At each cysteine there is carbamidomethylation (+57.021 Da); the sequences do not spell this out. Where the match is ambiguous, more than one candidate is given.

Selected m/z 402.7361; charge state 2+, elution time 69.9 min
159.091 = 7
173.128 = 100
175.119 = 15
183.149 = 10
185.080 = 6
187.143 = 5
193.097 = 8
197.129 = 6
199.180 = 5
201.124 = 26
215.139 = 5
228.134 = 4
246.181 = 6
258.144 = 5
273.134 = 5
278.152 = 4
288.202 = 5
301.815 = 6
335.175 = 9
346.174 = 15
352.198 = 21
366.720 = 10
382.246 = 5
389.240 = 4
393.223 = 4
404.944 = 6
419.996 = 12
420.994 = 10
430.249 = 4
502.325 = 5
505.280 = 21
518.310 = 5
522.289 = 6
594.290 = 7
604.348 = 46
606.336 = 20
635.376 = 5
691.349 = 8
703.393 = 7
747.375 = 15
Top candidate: SIVGIGMK
How sure: 0.95
Next best: -
PTMs: none
Formula: C35H65N9O10S
Calculated monoisotopic mass: 803.4575 Da
Precursor error: +0.2 ppm
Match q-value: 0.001
From protein: Aspartokinase (lysC, O67221)
Location: 342-349
Neutral mass: 803.458 Da
Specificity: one end was not made by the enzyme
Order not shown by the fragments: S1-I2, G4-I5, M7-K8
Assigned peaks: 173.13 is a2+, 201.12 is b2+, 228.13 is internal-GIG, 278.15 is y2+, 335.18 is y3+, 430.25 is y4-H2O+, 505.28 is y5+, 604.35 is y6+

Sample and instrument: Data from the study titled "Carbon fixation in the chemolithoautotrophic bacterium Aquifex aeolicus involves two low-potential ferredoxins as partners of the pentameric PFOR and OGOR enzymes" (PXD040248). Organism of origin: Aquifex aeolicus. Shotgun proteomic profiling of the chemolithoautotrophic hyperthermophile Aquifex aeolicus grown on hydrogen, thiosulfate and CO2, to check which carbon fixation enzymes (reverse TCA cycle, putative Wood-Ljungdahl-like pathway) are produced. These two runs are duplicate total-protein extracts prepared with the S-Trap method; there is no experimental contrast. Experimental condition: strain: VF5; material: cells; medium: SME mineral medium with thiosulfate under H2/CO2; time: late exponential phase; extract: total protein extract (5% SDS), S-Trap digestion. Protease used: trypsin. Peptides were fragmented with HCD and the spectra were recorded on Q Exactive.